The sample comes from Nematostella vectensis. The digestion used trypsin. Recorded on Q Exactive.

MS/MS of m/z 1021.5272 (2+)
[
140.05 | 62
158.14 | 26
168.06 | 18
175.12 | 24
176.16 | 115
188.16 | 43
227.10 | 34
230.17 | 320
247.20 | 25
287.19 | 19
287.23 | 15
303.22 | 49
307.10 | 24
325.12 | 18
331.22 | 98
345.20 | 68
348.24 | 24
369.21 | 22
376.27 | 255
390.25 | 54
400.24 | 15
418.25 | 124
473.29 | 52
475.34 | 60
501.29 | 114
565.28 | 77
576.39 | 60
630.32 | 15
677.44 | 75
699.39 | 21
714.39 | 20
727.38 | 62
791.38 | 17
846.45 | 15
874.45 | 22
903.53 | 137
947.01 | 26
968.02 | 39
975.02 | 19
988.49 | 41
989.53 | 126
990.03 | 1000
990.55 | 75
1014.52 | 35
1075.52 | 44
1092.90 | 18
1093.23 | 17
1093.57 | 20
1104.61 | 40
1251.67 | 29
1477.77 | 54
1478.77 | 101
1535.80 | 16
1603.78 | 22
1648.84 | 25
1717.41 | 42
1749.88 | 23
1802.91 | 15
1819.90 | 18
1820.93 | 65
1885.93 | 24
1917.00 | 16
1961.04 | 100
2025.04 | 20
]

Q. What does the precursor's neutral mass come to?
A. 2041.040 Da, from (m/z − 1.00728) × 2.

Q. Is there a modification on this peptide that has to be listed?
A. Yes, it carries a TMT 6/10/11-plex tag on the N-terminus, oxidation on M3 and a TMT 6/10/11-plex tag on K14.

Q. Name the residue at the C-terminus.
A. It is lysine (K).

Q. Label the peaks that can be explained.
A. 376.27 y1 +K(tmt) | 475.34 y2 +V | 576.39 y3 +T | 677.44 y4 +T | 903.53 y6 +PE | 1104.61 y8 +NS | 1251.67 y9 +F | 1477.77 y11 +PE | 331.22 b1 +(tmt)-T | 418.25 b2 +S | 565.28 b3 +M(ox) | 791.38 b5 +PE | 400.24 b2-H2O | 501.29 b3-CH4SO | 727.38 b5-CH4SO | 874.45 b6-CH4SO | 988.49 b7-CH4SO | 1075.52 b8-CH4SO | 303.22 a1 | 390.25 a2 | 989.53 precursor-CH4SO^2 | 230.17 cleaved tag

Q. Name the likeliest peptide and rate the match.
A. (tmt)-TSM(ox)PEFNSPETTVK(tmt) (firm)

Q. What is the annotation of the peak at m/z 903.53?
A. The peak at m/z 903.53 is the ion y6, which here means the last 6 residues (PETTVK), charge 1+.

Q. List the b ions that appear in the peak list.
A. b1, b2, b3 and b5.